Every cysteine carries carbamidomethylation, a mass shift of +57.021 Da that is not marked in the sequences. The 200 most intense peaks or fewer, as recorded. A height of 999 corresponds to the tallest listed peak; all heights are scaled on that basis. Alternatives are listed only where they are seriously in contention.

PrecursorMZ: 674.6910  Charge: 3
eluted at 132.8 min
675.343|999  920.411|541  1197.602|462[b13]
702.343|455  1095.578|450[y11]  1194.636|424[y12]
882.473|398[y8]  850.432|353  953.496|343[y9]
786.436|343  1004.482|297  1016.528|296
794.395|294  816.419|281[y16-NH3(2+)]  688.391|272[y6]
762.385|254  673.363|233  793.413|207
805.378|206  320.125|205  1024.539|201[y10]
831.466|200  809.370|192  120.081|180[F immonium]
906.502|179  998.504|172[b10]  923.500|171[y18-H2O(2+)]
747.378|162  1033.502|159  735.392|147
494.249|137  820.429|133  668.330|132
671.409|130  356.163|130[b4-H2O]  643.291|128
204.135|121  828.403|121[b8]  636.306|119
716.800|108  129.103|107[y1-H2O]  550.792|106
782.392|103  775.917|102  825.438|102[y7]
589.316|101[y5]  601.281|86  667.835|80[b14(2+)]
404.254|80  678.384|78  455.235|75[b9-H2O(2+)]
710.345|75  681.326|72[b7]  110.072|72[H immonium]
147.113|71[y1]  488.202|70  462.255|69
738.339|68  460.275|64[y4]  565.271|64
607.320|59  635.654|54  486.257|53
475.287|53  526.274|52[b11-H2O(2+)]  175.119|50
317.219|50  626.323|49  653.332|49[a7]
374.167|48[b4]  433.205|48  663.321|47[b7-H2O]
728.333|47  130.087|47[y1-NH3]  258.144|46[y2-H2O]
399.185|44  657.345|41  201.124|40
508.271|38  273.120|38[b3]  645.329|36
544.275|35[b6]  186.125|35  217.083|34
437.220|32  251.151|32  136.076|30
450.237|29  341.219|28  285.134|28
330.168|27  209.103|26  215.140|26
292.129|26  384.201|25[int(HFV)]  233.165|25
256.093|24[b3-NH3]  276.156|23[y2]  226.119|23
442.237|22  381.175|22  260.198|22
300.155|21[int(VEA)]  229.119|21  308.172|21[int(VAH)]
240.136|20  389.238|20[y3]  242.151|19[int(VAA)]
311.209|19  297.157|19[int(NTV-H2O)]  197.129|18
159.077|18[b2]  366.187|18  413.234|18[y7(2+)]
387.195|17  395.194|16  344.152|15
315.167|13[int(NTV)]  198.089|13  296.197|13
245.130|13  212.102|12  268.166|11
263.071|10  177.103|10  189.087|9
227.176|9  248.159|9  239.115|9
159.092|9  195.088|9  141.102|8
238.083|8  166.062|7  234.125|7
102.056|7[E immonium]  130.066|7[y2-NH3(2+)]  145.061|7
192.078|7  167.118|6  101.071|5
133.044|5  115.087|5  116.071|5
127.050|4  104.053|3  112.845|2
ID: TGNTVAHFVAAAGHVEALEK
How sure: 0.90
Alternatives: -
Modifications: none
Formula: C89H140N26O28
Theoretical neutral mass: 2021.0330 Da
Matched intensity: 35%
Bond coverage: 17 of 19
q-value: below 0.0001
Source protein: Uncharacterized protein (BN1205_081180, B9Q1H5)
Location: 70-89
Residues whose order the peaks leave open: T1-G2, V5-A6

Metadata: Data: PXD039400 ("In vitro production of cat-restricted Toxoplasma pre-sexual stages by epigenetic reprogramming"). Organisms in this study: Homo sapiens and Toxoplasma gondii RH. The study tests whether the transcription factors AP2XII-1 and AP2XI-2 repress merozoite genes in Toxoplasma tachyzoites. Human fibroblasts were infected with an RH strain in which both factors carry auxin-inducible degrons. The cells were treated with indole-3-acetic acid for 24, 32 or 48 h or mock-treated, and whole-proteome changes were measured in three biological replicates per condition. Sample conditions: strain: RH AP2XII-1 mAID / AP2XI-2 mAID; material: infected human foreskin fibroblast cells; genotype: AP2XII-1 and AP2XI-2 conditional double knockdown (auxin-inducible degron); treatment: indole-3-acetic acid (AP2 depletion); time: 48 h; medium: DMEM with 10% fetal bovine serum. Digestion enzyme: trypsin. Measured on Q Exactive HF.